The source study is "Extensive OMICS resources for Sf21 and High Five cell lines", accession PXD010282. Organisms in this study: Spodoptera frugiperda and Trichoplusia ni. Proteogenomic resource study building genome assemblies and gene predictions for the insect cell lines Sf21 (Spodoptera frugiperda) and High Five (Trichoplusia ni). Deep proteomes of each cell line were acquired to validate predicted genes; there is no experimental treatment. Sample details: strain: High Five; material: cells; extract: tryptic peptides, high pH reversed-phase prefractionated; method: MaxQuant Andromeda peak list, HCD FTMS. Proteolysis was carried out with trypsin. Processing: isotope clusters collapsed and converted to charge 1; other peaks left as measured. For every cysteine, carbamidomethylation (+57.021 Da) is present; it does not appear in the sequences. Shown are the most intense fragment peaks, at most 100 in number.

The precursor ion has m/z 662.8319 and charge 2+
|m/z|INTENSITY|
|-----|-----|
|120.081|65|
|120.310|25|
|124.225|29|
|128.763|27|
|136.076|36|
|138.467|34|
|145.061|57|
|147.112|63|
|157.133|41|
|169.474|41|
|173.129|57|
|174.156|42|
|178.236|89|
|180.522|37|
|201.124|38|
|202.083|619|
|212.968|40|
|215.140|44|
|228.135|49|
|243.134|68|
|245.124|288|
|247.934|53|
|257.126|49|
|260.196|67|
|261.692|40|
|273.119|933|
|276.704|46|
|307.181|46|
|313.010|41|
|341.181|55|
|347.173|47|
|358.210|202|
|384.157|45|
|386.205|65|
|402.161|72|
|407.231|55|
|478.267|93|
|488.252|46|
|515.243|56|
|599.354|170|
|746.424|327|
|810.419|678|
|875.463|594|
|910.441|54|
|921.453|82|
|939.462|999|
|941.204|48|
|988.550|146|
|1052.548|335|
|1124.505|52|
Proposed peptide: SGGAIEFGQAM[Oxidation]LK
Posterior probability: 99%
Not ruled out: none
PTMs: oxidation on M11 | Elemental formula: C57H93N15O19S | Calculated monoisotopic mass: 1323.6493 Da | Mass error: -0.0 ppm | Share of listed intensity explained: 83% | Order not fixed by the main ion series: S1-G2, F7-Q9
Labelled peaks: [(120.081, "F immonium"), (145.061, "b_2+"), (147.112, "y_1+"), (202.083, "b_3+"), (215.140, "internal-IE-CO"), (243.134, "internal-IE"), (245.124, "a_4+"), (257.126, "internal-GQA"), (260.196, "y_2+"), (273.119, "b_4+"), (358.210, "a_5+"), (386.205, "b_5+"), (407.231, "y_3+"), (478.267, "y_4+"), (515.243, "b_6+"), (599.354, "y_6-CH4SO+"), (746.424, "y_7-CH4SO+"), (810.419, "y_7+"), (875.463, "y_8-CH4SO+"), (921.453, "y_8-H2O+"), (939.462, "y_8+"), (988.550, "y_9-CH4SO+"), (1052.548, "y_9+")]